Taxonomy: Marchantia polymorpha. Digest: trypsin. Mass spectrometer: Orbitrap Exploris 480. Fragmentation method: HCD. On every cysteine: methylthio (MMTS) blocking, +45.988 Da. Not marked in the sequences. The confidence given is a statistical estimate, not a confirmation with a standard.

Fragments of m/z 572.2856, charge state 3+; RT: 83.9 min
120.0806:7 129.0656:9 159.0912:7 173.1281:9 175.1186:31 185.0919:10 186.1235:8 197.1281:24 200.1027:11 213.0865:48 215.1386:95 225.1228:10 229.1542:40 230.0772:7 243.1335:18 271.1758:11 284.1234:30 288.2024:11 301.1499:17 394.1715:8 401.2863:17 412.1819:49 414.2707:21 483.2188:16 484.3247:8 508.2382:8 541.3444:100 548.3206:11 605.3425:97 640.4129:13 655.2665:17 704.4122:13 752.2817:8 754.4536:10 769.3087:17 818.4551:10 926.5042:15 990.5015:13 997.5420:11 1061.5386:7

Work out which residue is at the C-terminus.
Arginine, symbol R.

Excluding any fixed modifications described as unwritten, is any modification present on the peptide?
Yes: oxidation on M13.

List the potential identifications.
- ELPDAQAGDNVGM[+15.9949]LLR | 0.99

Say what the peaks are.
175.1186 y1+; 288.2024 y2+; 401.2863 y3+; 548.3206 y4+; 605.3425 y5+; 704.4122 y6+; 818.4551 y7+; 990.5015 y9+; 1061.5386 y10+; 243.1335 b2+; 271.1758 y2-NH3+; 484.3247 y4-CH4SO+; 541.3444 y5-CH4SO+; 640.4129 y6-CH4SO+; 754.4536 y7-CH4SO+; 926.5042 y9-CH4SO+; 997.5420 y10-CH4SO+; 225.1228 b2-H2O+; 508.2382 b5-H2O+; 215.1386 a2+; 129.0656 int AG; 185.0919 int PD-CO; 200.1027 int AQ; 213.0865 int PD; 230.0772 int DN; 284.1234 int PDA; 412.1819 int PDAQ; 483.2188 int PDAQA

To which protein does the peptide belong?
Elongation factor Tu (AXG93_1052s1180, A0A176VVX8), residues 387 to 402 (not unique: other genes encoding it, 1).

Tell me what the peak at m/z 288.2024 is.
Ion y2+ is the peak at m/z 288.2024: the last 2 residues (LR), charge 1+.